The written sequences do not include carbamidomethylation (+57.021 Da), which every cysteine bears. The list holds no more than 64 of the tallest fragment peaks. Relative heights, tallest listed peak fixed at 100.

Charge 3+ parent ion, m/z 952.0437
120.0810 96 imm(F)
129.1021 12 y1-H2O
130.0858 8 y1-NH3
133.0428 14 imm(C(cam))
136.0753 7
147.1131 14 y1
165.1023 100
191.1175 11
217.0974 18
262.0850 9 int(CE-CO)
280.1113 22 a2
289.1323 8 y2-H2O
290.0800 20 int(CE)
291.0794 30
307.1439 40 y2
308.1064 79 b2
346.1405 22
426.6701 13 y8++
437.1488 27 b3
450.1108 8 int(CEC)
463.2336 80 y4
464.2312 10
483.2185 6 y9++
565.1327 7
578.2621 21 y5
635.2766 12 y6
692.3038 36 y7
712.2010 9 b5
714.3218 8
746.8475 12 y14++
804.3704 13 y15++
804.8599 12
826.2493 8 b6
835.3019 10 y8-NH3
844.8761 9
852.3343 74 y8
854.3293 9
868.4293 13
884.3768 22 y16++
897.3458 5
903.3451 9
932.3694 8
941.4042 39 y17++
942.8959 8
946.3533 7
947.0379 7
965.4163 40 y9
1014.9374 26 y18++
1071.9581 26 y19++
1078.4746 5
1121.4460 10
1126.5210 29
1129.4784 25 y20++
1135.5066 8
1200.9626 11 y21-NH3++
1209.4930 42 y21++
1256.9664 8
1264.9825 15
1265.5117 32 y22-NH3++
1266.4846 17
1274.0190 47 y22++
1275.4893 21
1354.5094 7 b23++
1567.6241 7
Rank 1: FCECDNFNCDRSNGLICGGN[+0.9840]GVCK, probability 0.99
Explained intensity: 70%
Protein: Integrin beta-1 (ITGB1, P05556)
Neutral mass: 2853.109 Da
Order not fixed by the main ion series: F1-C2, R11-L15, G21-V22

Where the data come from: The origin of the sample is Homo sapiens. Sample conditions: material: colorectal tissue, microdissected cells (FFPE); clinical group: adenoma. Enzyme: trypsin. Which fragmentation method? HCD.